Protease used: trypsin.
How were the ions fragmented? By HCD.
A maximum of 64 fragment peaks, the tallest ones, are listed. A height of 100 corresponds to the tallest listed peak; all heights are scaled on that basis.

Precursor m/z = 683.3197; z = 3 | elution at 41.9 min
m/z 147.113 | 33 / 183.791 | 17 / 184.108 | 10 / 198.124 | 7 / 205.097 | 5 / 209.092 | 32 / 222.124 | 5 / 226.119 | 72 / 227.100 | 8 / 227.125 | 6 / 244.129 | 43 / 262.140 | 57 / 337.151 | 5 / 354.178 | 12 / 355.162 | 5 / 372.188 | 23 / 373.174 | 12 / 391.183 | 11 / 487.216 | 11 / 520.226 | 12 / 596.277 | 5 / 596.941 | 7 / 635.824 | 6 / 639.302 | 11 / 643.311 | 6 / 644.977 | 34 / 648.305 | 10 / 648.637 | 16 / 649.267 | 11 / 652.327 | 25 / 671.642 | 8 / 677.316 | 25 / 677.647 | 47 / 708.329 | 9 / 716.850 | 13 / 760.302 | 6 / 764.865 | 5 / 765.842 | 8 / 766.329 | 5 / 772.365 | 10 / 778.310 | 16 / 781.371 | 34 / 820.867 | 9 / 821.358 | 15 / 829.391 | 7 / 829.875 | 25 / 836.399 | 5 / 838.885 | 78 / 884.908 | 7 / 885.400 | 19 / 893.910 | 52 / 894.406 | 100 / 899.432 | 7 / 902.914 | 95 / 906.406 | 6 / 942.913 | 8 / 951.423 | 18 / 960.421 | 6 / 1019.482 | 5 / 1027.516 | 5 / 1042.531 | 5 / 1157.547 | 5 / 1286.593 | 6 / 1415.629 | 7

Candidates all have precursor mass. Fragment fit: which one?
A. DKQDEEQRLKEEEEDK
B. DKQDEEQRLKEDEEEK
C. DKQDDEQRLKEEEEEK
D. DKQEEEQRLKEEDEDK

A fits best.

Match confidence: 0.99
Explained peaks:
y1 147.113
y2 262.140
y3 391.183
y4 520.226
y5 649.267
y6 778.310
y7 906.406
y8 1019.482
y10++ 652.327
y11++ 716.850
y12++ 781.371
y13++ 838.885
y14++ 902.914
y15+++ 644.977
b2 244.129
b3 372.188
b4 487.216
b10++ 635.824
b12++ 764.865
b13++ 829.391
b14++ 893.910
b15++ 951.423
y3-H2O 373.174
y6-H2O 760.302
y12-H2O++ 772.365
y13-H2O++ 829.875
y14-NH3++ 894.406
b2-H2O 226.119
b2-NH3 227.100
b3-H2O 354.178
b3-NH3 355.162
b13-NH3++ 820.867
b14-H2O++ 884.908
b14-NH3++ 885.400
b15-NH3++ 942.913
precursor-H2O+++ 677.316
precursor-NH3+++ 677.647